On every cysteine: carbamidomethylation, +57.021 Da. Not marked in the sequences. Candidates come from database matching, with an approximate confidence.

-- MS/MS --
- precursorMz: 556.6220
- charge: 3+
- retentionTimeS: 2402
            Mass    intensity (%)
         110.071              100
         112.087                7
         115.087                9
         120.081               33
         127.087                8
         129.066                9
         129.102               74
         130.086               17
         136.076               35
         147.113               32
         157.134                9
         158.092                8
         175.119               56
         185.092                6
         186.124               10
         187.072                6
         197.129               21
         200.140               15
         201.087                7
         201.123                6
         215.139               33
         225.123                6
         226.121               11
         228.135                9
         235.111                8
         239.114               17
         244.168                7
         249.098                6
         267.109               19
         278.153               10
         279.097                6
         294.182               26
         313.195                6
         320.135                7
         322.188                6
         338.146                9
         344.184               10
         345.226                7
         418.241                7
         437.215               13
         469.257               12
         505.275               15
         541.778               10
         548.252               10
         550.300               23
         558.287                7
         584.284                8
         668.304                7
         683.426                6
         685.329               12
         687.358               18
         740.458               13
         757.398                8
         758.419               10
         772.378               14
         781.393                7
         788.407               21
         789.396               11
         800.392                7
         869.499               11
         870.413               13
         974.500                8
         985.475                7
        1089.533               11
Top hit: HEAIKDSVTHLFDR (very strong, 99%)
PTMs: none | Formula: C73H114N22O23 | Monoisotopic mass: 1666.8427 Da | Explained intensity: 41% | Backbone bonds with an ion: 11 of 13 | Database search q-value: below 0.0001 | Protein match: Vesicle amine transport 1 like (VAT1L, A0A5F9CT56) | Taxon: Oryctolagus cuniculus | Observed mass: 1666.844 Da | Order taken from the database: H1-E2, F12-D13
Explained peaks: imm H = 110.07, imm R-NH3 = 112.09, imm F = 120.08, y1-NH3 = 158.09, y1 = 175.12, EA internal = 201.09, VT internal = 201.12, b4 2+ = 226.12, a2 = 239.11, b2-H2O = 249.10, b2 = 267.11, b3-H2O = 320.14, b3 = 338.15, y5 2+ = 344.18, y3 = 437.22, y4 = 550.30, y5 = 687.36, b7 = 781.39, y6 = 788.41, y8 = 974.50, y9 = 1089.53

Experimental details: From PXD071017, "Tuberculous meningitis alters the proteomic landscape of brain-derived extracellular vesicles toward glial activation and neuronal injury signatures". The sample derives from Oryctolagus cuniculus. The sample: material: brain-derived extracellular vesicles. Proteolytic enzyme: trypsin. What were the spectra measured on? Orbitrap Exploris 240.